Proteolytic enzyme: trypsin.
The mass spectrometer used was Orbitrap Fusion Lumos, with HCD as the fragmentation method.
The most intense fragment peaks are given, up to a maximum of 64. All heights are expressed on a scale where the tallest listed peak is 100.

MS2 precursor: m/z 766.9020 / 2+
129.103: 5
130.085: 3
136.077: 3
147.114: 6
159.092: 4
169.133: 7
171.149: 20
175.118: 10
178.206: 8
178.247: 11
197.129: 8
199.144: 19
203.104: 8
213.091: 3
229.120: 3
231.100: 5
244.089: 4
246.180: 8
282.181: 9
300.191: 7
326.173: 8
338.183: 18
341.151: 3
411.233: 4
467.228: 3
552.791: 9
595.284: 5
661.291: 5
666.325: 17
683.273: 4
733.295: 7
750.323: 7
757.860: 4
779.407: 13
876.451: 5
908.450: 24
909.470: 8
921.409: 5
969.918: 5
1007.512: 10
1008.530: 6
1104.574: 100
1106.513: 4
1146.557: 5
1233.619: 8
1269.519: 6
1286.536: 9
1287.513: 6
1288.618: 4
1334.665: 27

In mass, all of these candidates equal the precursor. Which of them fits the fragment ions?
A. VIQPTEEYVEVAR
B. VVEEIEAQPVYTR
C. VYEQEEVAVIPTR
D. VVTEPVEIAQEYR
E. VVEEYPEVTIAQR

Candidate D. How many b and y ions match? 1 for A, 3 for B, 1 for C, 14 for D and 3 for E.

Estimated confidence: almost certain
Explained peaks: 136.077 -> immonium Y; 169.133 -> int. PV-CO; 171.149 -> a2; 175.118 -> y1; 197.129 -> int. PV; 199.144 -> b2; 203.104 -> int. TE-CO; 229.120 -> int. VE; 231.100 -> int. TE; 282.181 -> b3-H2O; 300.191 -> b3; 326.173 -> int. EPV; 338.183 -> y2; 467.228 -> y3; 552.791 -> y9²⁺; 595.284 -> y4; 666.325 -> y5; 779.407 -> y6; 908.450 -> y7; 1007.512 -> y8; 1104.574 -> y9; 1233.619 -> y10; 1334.665 -> y11